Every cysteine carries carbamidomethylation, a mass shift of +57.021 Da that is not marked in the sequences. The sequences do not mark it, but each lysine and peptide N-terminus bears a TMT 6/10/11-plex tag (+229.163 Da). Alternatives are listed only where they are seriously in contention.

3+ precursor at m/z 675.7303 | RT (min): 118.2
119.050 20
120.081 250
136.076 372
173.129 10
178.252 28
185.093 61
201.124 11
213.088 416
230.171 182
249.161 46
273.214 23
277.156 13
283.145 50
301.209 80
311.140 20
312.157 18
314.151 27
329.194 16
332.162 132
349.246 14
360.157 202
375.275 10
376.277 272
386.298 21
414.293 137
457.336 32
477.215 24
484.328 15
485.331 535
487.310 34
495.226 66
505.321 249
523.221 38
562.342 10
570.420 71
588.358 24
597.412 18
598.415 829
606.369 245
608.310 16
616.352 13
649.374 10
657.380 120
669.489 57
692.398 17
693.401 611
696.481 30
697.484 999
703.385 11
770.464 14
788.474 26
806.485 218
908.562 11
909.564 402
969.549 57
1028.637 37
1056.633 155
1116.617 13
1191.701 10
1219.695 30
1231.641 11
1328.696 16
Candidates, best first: {"ALAIVPDFYLSTEK": "confident"}
Calculated monoisotopic mass: 2024.1600 Da
Mass error: +4.5 ppm
Explained intensity: 92%
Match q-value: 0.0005
Organism: Desulfitobacterium hafniense
Peptide ends: one end was not made by the enzyme
Fragment ions: 376.277 = y1, 505.321 = y2, 606.369 = y3, 693.401 = y4, 806.485 = y5, 969.549 = y6, 1116.617 = y7, 1231.641 = y8, 1328.696 = y9, 301.209 = b1, 414.293 = b2, 485.331 = b3, 598.415 = b4, 697.484 = b5, 909.564 = b7, 1056.633 = b8, 1219.695 = b9, 487.310 = y2-H2O, 588.358 = y3-H2O, 788.474 = y5-H2O, 273.214 = a1, 386.298 = a2, 457.336 = a3, 570.420 = a4, 669.489 = a5, 1028.637 = a8, 1191.701 = a9, 173.129 = int. LS-CO, 185.093 = int. PD-CO, 201.124 = int. LS, 213.088 = int. PD, 249.161 = int. YL-CO, 277.156 = int. YL, 283.145 = int. FY-CO, 311.140 = int. FY, 312.157 = int. VPD, 360.157 = int. PDF, 523.221 = int. PDFY, 120.081 = imm(F), 136.076 = imm(Y), 230.171 = tag ion

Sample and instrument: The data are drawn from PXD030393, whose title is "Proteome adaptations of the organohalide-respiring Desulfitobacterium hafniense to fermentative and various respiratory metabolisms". The sample was taken from Desulfitobacterium hafniense DCB-2. The sample: strain: DCB-2; material: cells; extract: OFF-Gel peptide fraction; fraction: 02. Proteins were proteolysed with trypsin. Which instrument and fragmentation? Orbitrap Fusion Lumos and HCD.